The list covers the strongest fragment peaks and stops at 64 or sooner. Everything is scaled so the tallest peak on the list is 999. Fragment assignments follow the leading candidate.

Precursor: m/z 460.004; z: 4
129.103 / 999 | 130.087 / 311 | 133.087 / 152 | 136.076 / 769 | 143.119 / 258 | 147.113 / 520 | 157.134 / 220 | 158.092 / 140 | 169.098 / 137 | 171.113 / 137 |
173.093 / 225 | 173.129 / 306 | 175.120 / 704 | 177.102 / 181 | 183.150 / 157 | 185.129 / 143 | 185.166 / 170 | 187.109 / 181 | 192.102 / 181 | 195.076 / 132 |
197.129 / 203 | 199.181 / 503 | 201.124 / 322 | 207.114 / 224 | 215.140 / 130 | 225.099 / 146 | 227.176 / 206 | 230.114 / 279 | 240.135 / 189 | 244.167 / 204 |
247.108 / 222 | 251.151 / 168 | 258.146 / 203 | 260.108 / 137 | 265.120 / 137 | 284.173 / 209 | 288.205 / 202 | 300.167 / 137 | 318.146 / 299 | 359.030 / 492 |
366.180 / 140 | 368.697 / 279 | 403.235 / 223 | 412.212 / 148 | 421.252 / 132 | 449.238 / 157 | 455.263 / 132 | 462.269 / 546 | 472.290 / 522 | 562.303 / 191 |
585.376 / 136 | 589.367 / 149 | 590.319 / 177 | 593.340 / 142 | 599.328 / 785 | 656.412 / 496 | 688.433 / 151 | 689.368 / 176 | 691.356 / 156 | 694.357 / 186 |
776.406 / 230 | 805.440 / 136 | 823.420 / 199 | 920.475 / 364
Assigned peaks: 175.120: y1 +R, 288.205: y2 +I, 462.269: y4 +SS, 599.328: y5 +H, 300.167: y5++, 368.697: y6++ +H, 823.420: y7 +S, 412.212: y7++, 920.475: y8 +P, 265.120: b2 +YT, 449.238: b4 +AI, 158.092: y1-NH3, 247.108: b2-H2O, 318.146: b3-H2O, 136.076: imm. Y
Top candidate: YTAILNQIPSHHSSIR
Match confidence: firm, 99%
Formula: C81H129N25O24; Theoretical neutral mass: 1835.9642 Da; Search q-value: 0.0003; Protein match: Collagen alpha-1(XIV) chain (COL14A1, A0A286XTG1); Position in protein: 1636-1651

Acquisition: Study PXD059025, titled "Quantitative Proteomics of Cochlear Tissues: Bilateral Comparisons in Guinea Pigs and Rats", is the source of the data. The study's record names Rattus norvegicus and Cavia porcellus. Recorded for this sample: run type: fraction series; material: cochlea (whole tissue); health: healthy; extract: SDS-PAGE in-gel trypsin digest; fraction: gel slice 2. The protease here was trypsin. MS instrument: Q Exactive | fragmentation: HCD.